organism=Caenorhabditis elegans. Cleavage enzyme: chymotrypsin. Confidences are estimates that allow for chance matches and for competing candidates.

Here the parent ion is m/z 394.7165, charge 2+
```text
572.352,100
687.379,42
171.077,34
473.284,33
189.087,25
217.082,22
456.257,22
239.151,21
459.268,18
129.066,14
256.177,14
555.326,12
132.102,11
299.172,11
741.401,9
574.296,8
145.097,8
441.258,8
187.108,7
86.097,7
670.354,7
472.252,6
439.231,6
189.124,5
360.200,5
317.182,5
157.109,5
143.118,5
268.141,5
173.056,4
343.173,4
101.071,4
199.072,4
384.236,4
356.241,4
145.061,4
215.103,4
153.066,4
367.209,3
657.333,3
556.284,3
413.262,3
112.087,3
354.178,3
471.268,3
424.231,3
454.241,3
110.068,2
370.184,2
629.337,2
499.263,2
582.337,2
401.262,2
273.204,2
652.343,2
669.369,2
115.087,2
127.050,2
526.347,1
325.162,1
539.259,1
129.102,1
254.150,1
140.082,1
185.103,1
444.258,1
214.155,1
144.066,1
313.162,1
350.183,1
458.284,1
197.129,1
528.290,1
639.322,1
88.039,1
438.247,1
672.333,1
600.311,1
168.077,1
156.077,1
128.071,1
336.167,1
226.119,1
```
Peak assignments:
y1 +L 132.102
y2 +G 189.124
y3 +Q 317.182
y4 +R 473.284
y5 +V 572.352
y6 +D 687.379
b2 +TD 217.082
b4 +VR 472.252
b5 +Q 600.311
b6 +G 657.333
y3-H2O 299.172
y4-NH3 456.257
y5-NH3 555.326
y6-H2O 669.369
y6-NH3 670.354
b2-H2O 199.072
b4-H2O 454.241
b6-H2O 639.322
a2 189.087
a4 444.258
a6 629.337
int. DV-CO 187.108
int. DV 215.103
int. VR 256.177
int. VRQ 384.236
int. VRQG 441.258
int. DVRQ 499.263
L/I immonium 86.097
D immonium 88.039
Q immonium 101.071
R-NH3 immonium 112.087
Possible peptides:
  TDVRQGL | firm, 99%
Monoisotopic mass: 787.4188 Da
Precursor error: -0.5 ppm
Intensity explained: 63%
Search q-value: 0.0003
Protein's organism: Caenorhabditis elegans
Order not fixed by the main ion series: none